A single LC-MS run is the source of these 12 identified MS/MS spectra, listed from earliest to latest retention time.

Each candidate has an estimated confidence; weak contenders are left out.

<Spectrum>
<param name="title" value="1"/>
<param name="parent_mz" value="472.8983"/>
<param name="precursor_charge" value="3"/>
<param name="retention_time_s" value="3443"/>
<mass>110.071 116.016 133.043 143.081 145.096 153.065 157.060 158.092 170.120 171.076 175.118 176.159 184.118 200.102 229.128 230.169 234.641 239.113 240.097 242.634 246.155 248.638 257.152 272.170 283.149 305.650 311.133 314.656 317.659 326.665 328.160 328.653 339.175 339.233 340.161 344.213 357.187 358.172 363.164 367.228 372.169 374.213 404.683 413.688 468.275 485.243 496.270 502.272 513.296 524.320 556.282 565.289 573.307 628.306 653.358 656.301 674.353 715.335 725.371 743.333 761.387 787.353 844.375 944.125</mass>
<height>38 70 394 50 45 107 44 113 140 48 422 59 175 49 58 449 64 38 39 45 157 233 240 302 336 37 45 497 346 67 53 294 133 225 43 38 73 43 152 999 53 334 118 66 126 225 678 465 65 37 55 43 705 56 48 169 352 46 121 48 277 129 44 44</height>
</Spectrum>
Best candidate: [TMT6plex]-HEC[Carbamidomethyl]STAQQAR - 99%
Observed mass: 1415.673 Da
Marked peaks: imm(H) = 110.071, imm(C(cam)) = 133.043, y(1)-NH3 = 158.092, y(1) = 175.118, b(1)++ = 184.118, int(AQ) = 200.102, y(2)-NH3 = 229.128, cleaved tag = 230.169, y(2) = 246.155, b(2)++ = 248.638, int(AQQ) = 328.160, b(3)++ = 328.653, a(1) = 339.233, y(3)-NH3 = 357.187, b(4)-H2O++ = 363.164, b(1) = 367.228, b(4)++ = 372.169, y(3) = 374.213, b(5)-H2O++ = 413.688, a(2) = 468.275, y(4)-NH3 = 485.243, b(2) = 496.270, y(4) = 502.272, y(5)-NH3 = 556.282, y(5) = 573.307, a(3) = 628.306, b(3) = 656.301, y(6) = 674.353, a(4) = 715.335, b(4) = 743.333, y(7) = 761.387, b(5) = 844.375

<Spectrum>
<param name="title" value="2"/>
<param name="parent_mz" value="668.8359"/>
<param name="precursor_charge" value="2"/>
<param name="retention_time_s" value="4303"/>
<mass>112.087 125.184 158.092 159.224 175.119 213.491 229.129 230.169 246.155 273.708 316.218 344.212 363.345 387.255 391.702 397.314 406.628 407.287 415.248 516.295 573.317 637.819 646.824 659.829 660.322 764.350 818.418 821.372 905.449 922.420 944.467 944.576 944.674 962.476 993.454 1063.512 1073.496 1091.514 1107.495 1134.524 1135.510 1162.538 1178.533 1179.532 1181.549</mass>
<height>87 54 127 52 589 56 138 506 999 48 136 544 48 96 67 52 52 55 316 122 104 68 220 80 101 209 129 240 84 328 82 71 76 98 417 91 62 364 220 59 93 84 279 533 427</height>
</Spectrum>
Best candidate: [TMT6plex]-NATGSGTSGEAR - 99%
Observed mass: 1335.657 Da
Marked peaks: imm(R-NH3) = 112.087, y(1)-NH3 = 158.092, y(1) = 175.119, y(2)-NH3 = 229.129, cleaved tag = 230.169, y(2) = 246.155, a(1) = 316.218, b(1) = 344.212, a(2) = 387.255, b(2) = 415.248, b(3) = 516.295, b(4) = 573.317, parent-H2O++ = 659.829, parent-NH3++ = 660.322, y(8) = 764.350, b(7) = 818.418, y(9) = 821.372, b(8) = 905.449, y(10) = 922.420, b(9)-H2O = 944.467, b(9) = 962.476, y(11) = 993.454, a(10) = 1063.512, b(10)-H2O = 1073.496, b(10) = 1091.514

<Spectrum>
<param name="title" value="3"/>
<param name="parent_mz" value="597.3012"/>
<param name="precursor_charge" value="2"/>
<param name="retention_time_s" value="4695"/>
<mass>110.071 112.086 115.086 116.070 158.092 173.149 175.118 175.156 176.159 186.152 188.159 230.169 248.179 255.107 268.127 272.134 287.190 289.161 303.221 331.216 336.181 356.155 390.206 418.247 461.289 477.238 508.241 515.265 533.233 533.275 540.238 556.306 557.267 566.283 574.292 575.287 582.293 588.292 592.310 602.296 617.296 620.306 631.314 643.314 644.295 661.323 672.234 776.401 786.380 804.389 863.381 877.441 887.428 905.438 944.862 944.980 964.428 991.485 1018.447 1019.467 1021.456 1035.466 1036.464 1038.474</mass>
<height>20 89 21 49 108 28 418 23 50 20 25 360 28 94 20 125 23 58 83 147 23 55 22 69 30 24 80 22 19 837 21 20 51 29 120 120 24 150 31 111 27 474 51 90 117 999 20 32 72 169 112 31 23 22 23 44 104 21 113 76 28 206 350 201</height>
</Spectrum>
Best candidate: [TMT6plex]-TSDSPSTNR - 99%
Observed mass: 1192.588 Da
Marked peaks: imm(R-NH3) = 112.086, y(1)-NH3 = 158.092, y(1) = 175.118, cleaved tag = 230.169, y(2)-NH3 = 272.134, y(2) = 289.161, a(1) = 303.221, b(1) = 331.216, y(3) = 390.206, b(2) = 418.247, y(4) = 477.238, b(3)-H2O = 515.265, b(3) = 533.275, y(5)-NH3 = 557.267, y(5) = 574.292, parent-H2O++ = 588.292, a(4) = 592.310, b(4)-H2O = 602.296, b(4) = 620.306, y(6)-H2O = 643.314, y(6)-NH3 = 644.295, y(6) = 661.323, b(6)-H2O = 786.380, b(6) = 804.389, y(8) = 863.381, a(7) = 877.441, b(7)-H2O = 887.428, b(7) = 905.438

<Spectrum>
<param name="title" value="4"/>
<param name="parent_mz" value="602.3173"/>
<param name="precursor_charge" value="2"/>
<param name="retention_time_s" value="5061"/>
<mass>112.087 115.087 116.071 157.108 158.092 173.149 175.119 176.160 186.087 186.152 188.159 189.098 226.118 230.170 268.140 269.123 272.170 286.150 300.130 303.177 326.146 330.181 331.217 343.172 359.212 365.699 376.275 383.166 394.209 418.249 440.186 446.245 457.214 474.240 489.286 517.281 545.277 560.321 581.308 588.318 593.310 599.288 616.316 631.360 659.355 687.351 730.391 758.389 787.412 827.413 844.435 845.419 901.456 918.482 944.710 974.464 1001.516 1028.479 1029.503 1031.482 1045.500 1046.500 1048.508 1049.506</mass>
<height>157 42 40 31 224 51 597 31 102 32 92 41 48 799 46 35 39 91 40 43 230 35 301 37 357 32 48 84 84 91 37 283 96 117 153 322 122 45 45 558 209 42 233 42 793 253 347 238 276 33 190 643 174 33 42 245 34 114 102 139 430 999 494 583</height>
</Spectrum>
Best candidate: [TMT6plex]-ESAAAAGGGQR - 99%
Observed mass: 1202.620 Da
Marked peaks: imm(R-NH3) = 112.087, y(1)-H2O = 157.108, y(1)-NH3 = 158.092, y(1) = 175.119, int(GQ) = 186.087, cleaved tag = 230.170, y(2)-NH3 = 286.150, int(GGGQ) = 300.130, y(2) = 303.177, a(1) = 331.217, y(3)-NH3 = 343.172, b(1) = 359.212, a(2) = 418.249, b(2) = 446.245, y(5)-NH3 = 457.214, y(5) = 474.240, a(3) = 489.286, b(3) = 517.281, y(6) = 545.277, a(4) = 560.321, b(4) = 588.318, parent-H2O++ = 593.310, y(7)-NH3 = 599.288, y(7) = 616.316, a(5) = 631.360, b(5) = 659.355, y(8) = 687.351, b(6) = 730.391, y(9) = 758.389, b(7) = 787.412, y(10)-H2O = 827.413, b(8) = 844.435, y(10) = 845.419, b(9) = 901.456

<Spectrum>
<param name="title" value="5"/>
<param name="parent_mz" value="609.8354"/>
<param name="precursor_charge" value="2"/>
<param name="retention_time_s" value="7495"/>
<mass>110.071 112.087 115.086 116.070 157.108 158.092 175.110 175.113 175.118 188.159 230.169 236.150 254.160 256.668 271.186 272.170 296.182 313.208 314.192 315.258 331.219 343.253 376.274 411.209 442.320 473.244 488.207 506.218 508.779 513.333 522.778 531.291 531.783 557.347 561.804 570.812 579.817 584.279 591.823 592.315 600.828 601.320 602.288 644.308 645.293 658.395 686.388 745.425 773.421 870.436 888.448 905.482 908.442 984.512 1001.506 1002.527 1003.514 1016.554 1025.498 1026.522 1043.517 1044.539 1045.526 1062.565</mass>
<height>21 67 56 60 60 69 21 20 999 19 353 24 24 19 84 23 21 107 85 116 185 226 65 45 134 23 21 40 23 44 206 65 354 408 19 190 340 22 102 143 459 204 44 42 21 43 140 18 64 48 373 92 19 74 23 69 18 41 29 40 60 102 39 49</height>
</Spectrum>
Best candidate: [TMT6plex]-LVDESDRR - 99%
Observed mass: 1217.656 Da
Marked peaks: imm(R-NH3) = 112.087, y(1)-H2O = 157.108, y(1)-NH3 = 158.092, y(1) = 175.118, cleaved tag = 230.169, y(2)-H2O = 313.208, y(2)-NH3 = 314.192, a(1) = 315.258, y(2) = 331.219, b(1) = 343.253, b(2) = 442.320, int(ESDR) = 488.207, b(7)++ = 522.778, b(3) = 557.347, parent-H2O++ = 600.828, parent-NH3++ = 601.320, y(5)-H2O = 644.308, y(5)-NH3 = 645.293, a(4) = 658.395, b(4) = 686.388, a(5) = 745.425, b(5) = 773.421, b(6)-H2O = 870.436, b(6) = 888.448, a(7) = 1016.554, b(7) = 1044.539

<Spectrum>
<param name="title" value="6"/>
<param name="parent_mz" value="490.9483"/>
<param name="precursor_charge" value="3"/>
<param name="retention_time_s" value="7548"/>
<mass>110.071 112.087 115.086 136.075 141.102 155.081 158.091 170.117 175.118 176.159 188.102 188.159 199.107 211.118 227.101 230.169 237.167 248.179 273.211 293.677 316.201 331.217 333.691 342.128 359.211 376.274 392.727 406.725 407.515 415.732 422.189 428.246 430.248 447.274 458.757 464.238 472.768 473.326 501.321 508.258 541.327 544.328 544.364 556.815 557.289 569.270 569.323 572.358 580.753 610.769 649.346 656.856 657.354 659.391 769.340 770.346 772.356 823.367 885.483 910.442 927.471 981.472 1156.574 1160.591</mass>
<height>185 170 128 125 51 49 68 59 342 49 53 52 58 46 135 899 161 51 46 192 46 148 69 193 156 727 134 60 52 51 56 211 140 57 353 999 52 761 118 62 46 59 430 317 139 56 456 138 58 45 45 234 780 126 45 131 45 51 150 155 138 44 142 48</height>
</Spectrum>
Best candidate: [TMT6plex]-EARPEDAPK[TMT6plex] - 99%
Observed mass: 1469.823 Da
Marked peaks: imm(R-NH3) = 112.087, int(PE-CO) = 199.107, int(PE) = 227.101, cleaved tag = 230.169, y(2)++ = 237.167, b(3)++ = 293.677, a(1) = 331.217, b(4)-NH3++ = 333.691, int(PED) = 342.128, b(1) = 359.211, y(1) = 376.274, b(5)++ = 406.725, b(2) = 430.248, b(6)++ = 464.238, y(2) = 473.326, y(3) = 544.364, y(8)++ = 556.815, b(3)-NH3 = 569.323, y(4) = 659.391, y(6) = 885.483, b(6)-NH3 = 910.442, b(6) = 927.471, b(7)-NH3 = 981.472

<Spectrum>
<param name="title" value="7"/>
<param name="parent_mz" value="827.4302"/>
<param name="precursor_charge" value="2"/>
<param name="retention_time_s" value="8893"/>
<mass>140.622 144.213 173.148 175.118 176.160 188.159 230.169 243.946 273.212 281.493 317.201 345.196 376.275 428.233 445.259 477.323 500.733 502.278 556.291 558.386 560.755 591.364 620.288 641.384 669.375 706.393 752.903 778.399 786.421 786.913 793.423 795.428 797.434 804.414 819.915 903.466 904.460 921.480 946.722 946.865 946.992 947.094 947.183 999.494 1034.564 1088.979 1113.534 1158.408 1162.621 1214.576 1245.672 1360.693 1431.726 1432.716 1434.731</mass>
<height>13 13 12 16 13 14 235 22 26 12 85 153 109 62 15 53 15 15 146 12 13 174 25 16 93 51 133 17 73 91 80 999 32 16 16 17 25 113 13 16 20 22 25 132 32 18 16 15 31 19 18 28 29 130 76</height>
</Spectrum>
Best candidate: [TMT6plex]-DM[Oxidation]QIQSDNTK[TMT6plex] - 99%
Observed mass: 1652.846 Da
Marked peaks: cleaved tag = 230.169, a(1) = 317.201, b(1) = 345.196, y(1) = 376.275, b(2)-CH4SO = 428.233, y(2) = 477.323, b(3)-CH4SO = 556.291, y(3) = 591.364, b(3) = 620.288, b(4)-CH4SO = 669.375, y(4) = 706.393, y(5) = 793.423, parent-CH4SO++ = 795.428, b(5)-CH4SO = 797.434, y(6)-H2O = 903.466, y(6)-NH3 = 904.460, y(6) = 921.480, b(7)-CH4SO = 999.494, y(7) = 1034.564, b(8)-CH4SO = 1113.534, y(8) = 1162.621, b(9)-CH4SO = 1214.576

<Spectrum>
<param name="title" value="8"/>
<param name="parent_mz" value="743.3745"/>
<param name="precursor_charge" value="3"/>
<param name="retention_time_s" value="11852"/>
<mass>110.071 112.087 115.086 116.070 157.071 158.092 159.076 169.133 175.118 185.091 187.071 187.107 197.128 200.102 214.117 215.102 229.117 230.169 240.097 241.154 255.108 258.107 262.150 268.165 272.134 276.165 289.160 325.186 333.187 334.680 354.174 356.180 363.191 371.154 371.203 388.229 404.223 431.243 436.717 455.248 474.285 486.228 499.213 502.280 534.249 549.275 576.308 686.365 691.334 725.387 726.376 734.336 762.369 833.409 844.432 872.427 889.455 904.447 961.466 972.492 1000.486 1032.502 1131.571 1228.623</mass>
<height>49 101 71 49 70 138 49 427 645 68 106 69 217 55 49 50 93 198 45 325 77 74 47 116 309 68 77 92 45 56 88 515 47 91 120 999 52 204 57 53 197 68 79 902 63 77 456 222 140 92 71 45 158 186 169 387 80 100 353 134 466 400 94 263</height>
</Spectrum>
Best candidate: [TMT6plex]-GGSAPSGEQPVAGAAADATAASR - 99%
Observed mass: 2227.102 Da
Marked peaks: imm(R-NH3) = 112.087, y(1)-NH3 = 158.092, int(SA) = 159.076, int(PV-CO) = 169.133, y(1) = 175.118, int(PS) = 185.091, int(GE) = 187.071, int(PV) = 197.128, int(AGA) = 200.102, int(AAA) = 214.117, cleaved tag = 230.169, int(EQ-H2O) = 240.097, int(EQ) = 258.107, y(2) = 262.150, int(PVA) = 268.165, int(QPV) = 325.186, y(3) = 333.187, int(PSGE) = 371.154, y(4) = 404.223, b(3) = 431.243, a(4) = 474.285, int(PSGEQ) = 499.213, b(4) = 502.280, y(6) = 576.308, b(6) = 686.365, y(7) = 691.334, y(8) = 762.369, y(9) = 833.409, a(8) = 844.432, b(8) = 872.427, y(10) = 904.447, y(11) = 961.466, a(9) = 972.492, b(9) = 1000.486, y(12) = 1032.502, y(13) = 1131.571, y(14) = 1228.623

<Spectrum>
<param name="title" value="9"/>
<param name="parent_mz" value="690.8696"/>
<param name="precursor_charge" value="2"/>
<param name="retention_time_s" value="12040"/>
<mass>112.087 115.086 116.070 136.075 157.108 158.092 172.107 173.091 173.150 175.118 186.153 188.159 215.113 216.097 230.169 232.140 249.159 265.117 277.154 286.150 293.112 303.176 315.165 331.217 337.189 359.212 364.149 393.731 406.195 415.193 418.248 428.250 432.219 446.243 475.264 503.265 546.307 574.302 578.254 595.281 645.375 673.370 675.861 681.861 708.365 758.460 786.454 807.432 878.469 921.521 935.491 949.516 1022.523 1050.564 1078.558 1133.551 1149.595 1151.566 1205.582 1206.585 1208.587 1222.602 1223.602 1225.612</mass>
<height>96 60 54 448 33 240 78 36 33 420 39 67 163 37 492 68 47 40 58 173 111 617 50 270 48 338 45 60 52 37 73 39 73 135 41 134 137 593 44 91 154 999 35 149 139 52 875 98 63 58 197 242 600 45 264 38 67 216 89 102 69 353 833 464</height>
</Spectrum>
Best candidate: [TMT6plex]-ESGAVLYEAGR - 99%
Observed mass: 1379.725 Da
Marked peaks: imm(R-NH3) = 112.087, imm(Y) = 136.075, y(1)-H2O = 157.108, y(1)-NH3 = 158.092, y(1) = 175.118, y(2)-NH3 = 215.113, int(SGA) = 216.097, cleaved tag = 230.169, y(2) = 232.140, int(LY-CO) = 249.159, int(YE-CO) = 265.117, int(LY) = 277.154, y(3)-NH3 = 286.150, int(YE) = 293.112, y(3) = 303.176, int(SGAV) = 315.165, a(1) = 331.217, b(1) = 359.212, int(YEA) = 364.149, int(LYE) = 406.195, y(4)-NH3 = 415.193, a(2) = 418.248, y(4) = 432.219, b(2) = 446.243, b(3) = 503.265, a(4) = 546.307, b(4) = 574.302, y(5)-NH3 = 578.254, y(5) = 595.281, a(5) = 645.375, b(5) = 673.370, parent-H2O++ = 681.861, y(6) = 708.365, a(6) = 758.460, b(6) = 786.454, y(7) = 807.432, y(8) = 878.469, a(7) = 921.521, y(9) = 935.491, b(7) = 949.516, y(10) = 1022.523, a(8) = 1050.564, b(8) = 1078.558, b(9) = 1149.595

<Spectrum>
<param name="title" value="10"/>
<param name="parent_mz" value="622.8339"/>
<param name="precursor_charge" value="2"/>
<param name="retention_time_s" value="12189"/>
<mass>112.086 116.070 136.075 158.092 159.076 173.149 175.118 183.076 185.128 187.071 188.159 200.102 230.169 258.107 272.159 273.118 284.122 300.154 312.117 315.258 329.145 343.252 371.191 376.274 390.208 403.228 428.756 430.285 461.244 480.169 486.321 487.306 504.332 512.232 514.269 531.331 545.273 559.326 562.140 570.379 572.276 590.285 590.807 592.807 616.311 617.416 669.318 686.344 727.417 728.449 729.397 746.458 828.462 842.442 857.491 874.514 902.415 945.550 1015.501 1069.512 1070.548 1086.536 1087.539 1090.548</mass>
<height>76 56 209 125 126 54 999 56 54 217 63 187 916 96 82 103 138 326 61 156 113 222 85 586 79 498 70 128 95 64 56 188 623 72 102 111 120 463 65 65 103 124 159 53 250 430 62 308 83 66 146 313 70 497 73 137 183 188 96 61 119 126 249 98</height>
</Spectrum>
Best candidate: [TMT6plex]-ISEPADLDR - 90%
Observed mass: 1243.653 Da
Marked peaks: imm(R-NH3) = 112.086, y(1)-NH3 = 158.092, y(1) = 175.118, cleaved tag = 230.169, y(2)-NH3 = 273.118, int(PAD) = 284.122, int(ADL) = 300.154, a(1) = 315.258, b(1) = 343.252, y(3) = 403.228, b(2) = 430.285, int(PADLD) = 512.232, a(3) = 531.331, b(3) = 559.326, y(6)-NH3 = 669.318, y(6) = 686.344, b(5) = 727.417, b(6) = 842.442, y(8) = 902.415, b(8) = 1070.548

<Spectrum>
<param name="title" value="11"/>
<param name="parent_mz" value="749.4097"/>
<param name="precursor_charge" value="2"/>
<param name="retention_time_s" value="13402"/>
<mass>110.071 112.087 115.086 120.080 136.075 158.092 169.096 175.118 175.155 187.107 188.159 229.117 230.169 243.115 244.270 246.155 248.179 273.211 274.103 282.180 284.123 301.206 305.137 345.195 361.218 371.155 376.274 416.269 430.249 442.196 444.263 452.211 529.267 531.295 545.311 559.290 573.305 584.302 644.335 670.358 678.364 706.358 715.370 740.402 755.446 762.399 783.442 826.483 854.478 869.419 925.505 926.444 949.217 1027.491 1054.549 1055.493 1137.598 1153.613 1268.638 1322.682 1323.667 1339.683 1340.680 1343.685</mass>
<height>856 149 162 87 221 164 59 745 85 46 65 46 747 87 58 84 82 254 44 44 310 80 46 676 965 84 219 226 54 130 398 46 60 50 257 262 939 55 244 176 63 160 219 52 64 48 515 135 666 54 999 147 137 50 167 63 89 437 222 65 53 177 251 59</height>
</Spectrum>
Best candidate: [TMT6plex]-DVEPLAPADSVR - 99%
Observed mass: 1496.805 Da
Marked peaks: imm(R-NH3) = 112.087, y(1)-NH3 = 158.092, int(AP) = 169.096, y(1) = 175.118, int(SV) = 187.107, int(VE) = 229.117, cleaved tag = 230.169, int(ADS) = 274.103, int(PLA) = 282.180, int(PAD) = 284.123, b(1) = 345.195, y(3) = 361.218, int(PADS) = 371.155, a(2) = 416.269, b(2) = 444.263, y(5)-H2O = 529.267, a(3) = 545.311, b(3) = 573.305, y(6) = 644.335, b(4) = 670.358, y(7) = 715.370, parent-H2O++ = 740.402, a(5) = 755.446, b(5) = 783.442, a(6) = 826.483, b(6) = 854.478, y(9) = 925.505, y(10) = 1054.549, b(9) = 1137.598, y(11) = 1153.613

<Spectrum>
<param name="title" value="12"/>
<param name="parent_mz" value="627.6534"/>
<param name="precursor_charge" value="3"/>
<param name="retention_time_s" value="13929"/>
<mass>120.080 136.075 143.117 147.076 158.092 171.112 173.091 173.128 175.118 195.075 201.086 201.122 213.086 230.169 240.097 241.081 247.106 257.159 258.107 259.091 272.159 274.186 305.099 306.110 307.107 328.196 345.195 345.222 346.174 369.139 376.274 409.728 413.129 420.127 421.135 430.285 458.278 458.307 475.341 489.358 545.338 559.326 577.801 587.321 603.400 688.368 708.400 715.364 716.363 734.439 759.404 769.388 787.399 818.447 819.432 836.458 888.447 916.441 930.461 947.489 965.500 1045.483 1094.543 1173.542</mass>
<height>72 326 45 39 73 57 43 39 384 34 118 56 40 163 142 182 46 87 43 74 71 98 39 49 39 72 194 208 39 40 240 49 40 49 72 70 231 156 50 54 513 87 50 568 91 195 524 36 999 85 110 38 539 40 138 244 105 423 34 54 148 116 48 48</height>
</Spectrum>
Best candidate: [TMT6plex]-DLEEAEEQYSLAVR - 99%
Observed mass: 1879.938 Da
Marked peaks: imm(Y) = 136.075, int(AV-CO) = 143.117, y(1)-NH3 = 158.092, int(AV) = 171.112, int(EA-CO) = 173.091, int(SL-CO) = 173.128, y(1) = 175.118, int(EA) = 201.086, int(SL) = 201.122, cleaved tag = 230.169, int(EQ-H2O) = 240.097, int(EE-H2O) = 241.081, y(2)-NH3 = 257.159, int(EQ) = 258.107, int(EE) = 259.091, int(SLA) = 272.159, y(2) = 274.186, y(3)-NH3 = 328.196, b(1) = 345.195, y(3) = 345.222, y(7)-H2O++ = 409.728, a(2) = 430.285, b(2) = 458.278, y(4) = 458.307, y(5) = 545.338, a(3) = 559.326, b(3) = 587.321, a(4) = 688.368, y(6) = 708.400, b(4) = 716.363, a(5) = 759.404, b(5)-H2O = 769.388, b(5) = 787.399, y(7)-H2O = 818.447, y(7)-NH3 = 819.432, y(7) = 836.458, a(6) = 888.447, b(6) = 916.441, y(8)-H2O = 947.489, y(8) = 965.500, b(7) = 1045.483, y(9) = 1094.543, b(8) = 1173.542

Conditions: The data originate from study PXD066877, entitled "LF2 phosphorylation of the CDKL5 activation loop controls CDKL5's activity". Species: Chlamydomonas reinhardtii. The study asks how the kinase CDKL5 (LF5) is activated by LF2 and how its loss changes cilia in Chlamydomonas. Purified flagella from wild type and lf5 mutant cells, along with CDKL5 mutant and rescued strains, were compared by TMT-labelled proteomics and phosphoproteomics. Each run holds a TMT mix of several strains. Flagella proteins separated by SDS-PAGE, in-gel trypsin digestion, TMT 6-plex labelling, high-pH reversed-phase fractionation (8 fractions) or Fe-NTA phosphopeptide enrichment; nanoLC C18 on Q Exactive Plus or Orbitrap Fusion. Recorded for this sample: method: TMT 6-plex, Q Exactive Plus. Proteins were cut into peptides with trypsin. Fragmented using HCD.